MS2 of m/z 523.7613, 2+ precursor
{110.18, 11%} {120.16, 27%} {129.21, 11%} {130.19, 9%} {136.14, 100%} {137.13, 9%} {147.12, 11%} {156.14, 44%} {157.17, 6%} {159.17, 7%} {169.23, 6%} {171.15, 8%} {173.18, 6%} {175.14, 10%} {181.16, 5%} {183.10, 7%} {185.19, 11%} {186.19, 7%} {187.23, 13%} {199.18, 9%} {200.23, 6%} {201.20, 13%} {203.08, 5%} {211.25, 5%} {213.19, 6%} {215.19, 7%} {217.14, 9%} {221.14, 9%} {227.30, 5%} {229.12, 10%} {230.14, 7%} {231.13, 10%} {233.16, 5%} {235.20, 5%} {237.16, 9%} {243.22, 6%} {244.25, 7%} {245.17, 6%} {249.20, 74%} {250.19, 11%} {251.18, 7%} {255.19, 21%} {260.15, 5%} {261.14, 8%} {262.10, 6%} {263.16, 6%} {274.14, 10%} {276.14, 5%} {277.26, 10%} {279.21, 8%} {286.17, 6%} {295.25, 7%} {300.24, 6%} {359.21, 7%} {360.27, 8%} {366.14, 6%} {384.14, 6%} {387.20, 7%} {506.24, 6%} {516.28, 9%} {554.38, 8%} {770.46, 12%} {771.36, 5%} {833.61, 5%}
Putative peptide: YITDGLEVH
Estimated confidence: near certain, 99%
Alternatives: none in contention
Mods: none
Chemical formula: C47H71N11O16
Monoisotopic mass: 1045.5080 Da
Source protein: Lon protease homolog, mitochondrial (409459, A0A7M7IKX3)
Location: 958-966
Protein's organism: Apis mellifera
Precursor neutral mass: 1045.508 Da
Specificity: one end was not made by the enzyme
What each peak is: 156.14 y1 +H | 255.19 y2 +V | 384.14 y3 +E | 554.38 y5 +GL | 770.46 y7 +TD | 277.26 b2 +YI | 237.16 y2-H2O | 366.14 y3-H2O | 360.27 b3-H2O | 249.20 a2 | 110.18 Imm-H | 771.36 y7 M+1

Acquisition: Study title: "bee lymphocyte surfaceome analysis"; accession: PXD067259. Organism of origin: Apis mellifera. Sample details: material: hemocytes; extract: cell-surface tryptic shaving peptides. Proteins were subjected to digestion with trypsin. Mass spectrometer: Orbitrap Exploris 240. Fragmentation method: HCD. Fragments were measured at unit resolution, so match them within 0.5 m/z.